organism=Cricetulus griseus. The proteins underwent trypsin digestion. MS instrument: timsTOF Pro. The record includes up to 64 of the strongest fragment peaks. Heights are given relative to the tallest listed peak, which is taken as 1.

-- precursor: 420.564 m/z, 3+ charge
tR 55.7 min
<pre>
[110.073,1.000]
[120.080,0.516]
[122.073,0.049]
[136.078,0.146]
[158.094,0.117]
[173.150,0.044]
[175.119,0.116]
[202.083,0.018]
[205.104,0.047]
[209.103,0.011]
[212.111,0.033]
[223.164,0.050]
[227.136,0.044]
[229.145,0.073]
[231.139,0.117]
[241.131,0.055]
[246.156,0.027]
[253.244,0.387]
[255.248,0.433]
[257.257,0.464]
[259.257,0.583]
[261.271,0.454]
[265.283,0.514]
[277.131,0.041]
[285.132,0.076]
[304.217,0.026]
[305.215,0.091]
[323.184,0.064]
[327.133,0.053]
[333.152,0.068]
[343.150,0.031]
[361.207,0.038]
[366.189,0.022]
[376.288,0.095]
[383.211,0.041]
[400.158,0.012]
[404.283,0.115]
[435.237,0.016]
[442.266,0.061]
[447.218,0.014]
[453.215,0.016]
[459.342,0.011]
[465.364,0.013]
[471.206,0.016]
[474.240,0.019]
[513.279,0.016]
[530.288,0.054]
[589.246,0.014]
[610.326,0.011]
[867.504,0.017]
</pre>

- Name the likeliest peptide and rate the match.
  (tmtpro)-VPNDFHAR - 95%

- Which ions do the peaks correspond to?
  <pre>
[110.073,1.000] [imm. H]
[120.080,0.516] [imm. F]
[122.073,0.049] [n/a]
[136.078,0.146] [n/a]
[158.094,0.117] [y1-NH3]
[173.150,0.044] [n/a]
[175.119,0.116] [y1]
[202.083,0.018] [n/a]
[205.104,0.047] [n/a]
[209.103,0.011] [n/a]
[212.111,0.033] [n/a]
[223.164,0.050] [n/a]
[227.136,0.044] [n/a]
[229.145,0.073] [n/a]
[231.139,0.117] [n/a]
[241.131,0.055] [n/a]
[246.156,0.027] [y2]
[253.244,0.387] [n/a]
[255.248,0.433] [n/a]
[257.257,0.464] [n/a]
[259.257,0.583] [n/a]
[261.271,0.454] [n/a]
[265.283,0.514] [n/a]
[277.131,0.041] [n/a]
[285.132,0.076] [n/a]
[304.217,0.026] [n/a]
[305.215,0.091] [cleaved tag]
[323.184,0.064] [n/a]
[327.133,0.053] [n/a]
[333.152,0.068] [n/a]
[343.150,0.031] [n/a]
[361.207,0.038] [n/a]
[366.189,0.022] [y3-NH3]
[376.288,0.095] [a1]
[383.211,0.041] [y3]
[400.158,0.012] [n/a]
[404.283,0.115] [b1]
[435.237,0.016] [n/a]
[442.266,0.061] [n/a]
[447.218,0.014] [n/a]
[453.215,0.016] [n/a]
[459.342,0.011] [n/a]
[465.364,0.013] [n/a]
[471.206,0.016] [n/a]
[474.240,0.019] [n/a]
[513.279,0.016] [n/a]
[530.288,0.054] [y4]
[589.246,0.014] [n/a]
[610.326,0.011] [n/a]
[867.504,0.017] [n/a]
</pre>

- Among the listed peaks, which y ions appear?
  y1, y2, y3 and y4.

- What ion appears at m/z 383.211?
  The peak at m/z 383.211 is the ion y3, which here means the last 3 residues (HAR), charge 1+.

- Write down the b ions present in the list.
  b1.

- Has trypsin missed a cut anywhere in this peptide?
  There are none.